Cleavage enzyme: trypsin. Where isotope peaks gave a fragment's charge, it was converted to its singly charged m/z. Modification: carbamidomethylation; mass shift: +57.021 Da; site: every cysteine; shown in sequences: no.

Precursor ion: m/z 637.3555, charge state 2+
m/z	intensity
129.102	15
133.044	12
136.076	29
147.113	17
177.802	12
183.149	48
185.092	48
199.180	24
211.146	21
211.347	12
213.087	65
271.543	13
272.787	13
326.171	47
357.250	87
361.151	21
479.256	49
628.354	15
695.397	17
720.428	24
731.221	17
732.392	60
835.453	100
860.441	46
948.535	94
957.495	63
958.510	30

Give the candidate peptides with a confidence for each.
DPILDYSLPIK
Probability: 99%

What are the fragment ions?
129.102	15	y1-H2O
133.044	12	?
136.076	29	imm. Y
147.113	17	y1
177.802	12	?
183.149	48	int PI-CO
185.092	48	a2
199.180	24	?
211.146	21	int PI
211.347	12	?
213.087	65	b2
271.543	13	?
272.787	13	?
326.171	47	b3
357.250	87	y3
361.151	21	?
479.256	49	?
628.354	15	precursor-H2O 2+
695.397	17	?
720.428	24	y6
731.221	17	?
732.392	60	?
835.453	100	y7
860.441	46	?
948.535	94	y8
957.495	63	?
958.510	30	?

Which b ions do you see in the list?
b2 and b3.

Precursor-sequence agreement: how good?
The theoretical m/z is 637.3556, which gives an error of -0.1 ppm.